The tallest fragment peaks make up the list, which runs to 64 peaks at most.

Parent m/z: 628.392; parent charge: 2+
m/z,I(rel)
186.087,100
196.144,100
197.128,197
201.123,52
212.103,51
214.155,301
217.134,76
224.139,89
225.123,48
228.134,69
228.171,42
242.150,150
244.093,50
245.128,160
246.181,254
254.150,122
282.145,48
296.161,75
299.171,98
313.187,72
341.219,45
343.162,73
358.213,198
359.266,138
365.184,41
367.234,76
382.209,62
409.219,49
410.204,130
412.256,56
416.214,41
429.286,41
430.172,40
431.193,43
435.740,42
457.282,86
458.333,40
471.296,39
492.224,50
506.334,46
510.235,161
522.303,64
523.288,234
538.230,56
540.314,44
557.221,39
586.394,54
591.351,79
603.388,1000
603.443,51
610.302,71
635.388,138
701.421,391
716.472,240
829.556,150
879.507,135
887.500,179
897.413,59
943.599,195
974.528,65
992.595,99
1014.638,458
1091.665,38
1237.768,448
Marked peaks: int AN (186.087), a2 (214.155), int PF-CO (217.134), b2-H2O (224.139), b2-NH3 (225.123), int NL (228.134), y2-H2O (228.171), b2 (242.150), int PF (245.128), y2 (246.181), b3-NH3 (296.161), int LAN (299.171), b3 (313.187), int NLI (341.219), int IPF (358.213), y3 (359.266), b4-H2O (409.219), b4-NH3 (410.204), int LANL (412.256), int PFIV (457.282), int LIPF (471.296), y4 (506.334), b5-H2O (522.303), b5-NH3 (523.288), b5 (540.314), y5 (603.388), b6-H2O (635.388), y6 (716.472), y7 (829.556), b8-H2O (879.507), y8 (943.599), b9-H2O (992.595), y9 (1014.638), b10-H2O (1091.665)
Rank 1: QLANLIPFIVK
Assignment confidence: almost certain
Elemental formula: C61H102N14O14 | Calculated monoisotopic mass: 1254.7700 Da | Backbone bonds with an ion: 8 of 10 | From protein: Mediator of RNA polymerase II transcription subunit 5 (NUT1, P53114) | Position in protein: 717-727

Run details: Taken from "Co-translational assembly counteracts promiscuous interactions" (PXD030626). The material is from Saccharomyces cerevisiae. Conditions of this sample: material: affinity pull-down eluate. Peptides were produced with trypsin as the protease. Spectra from Orbitrap Fusion Lumos. These are deconvoluted peaks, so an ion of higher charge, the precursor included, can appear at its 1+ m/z.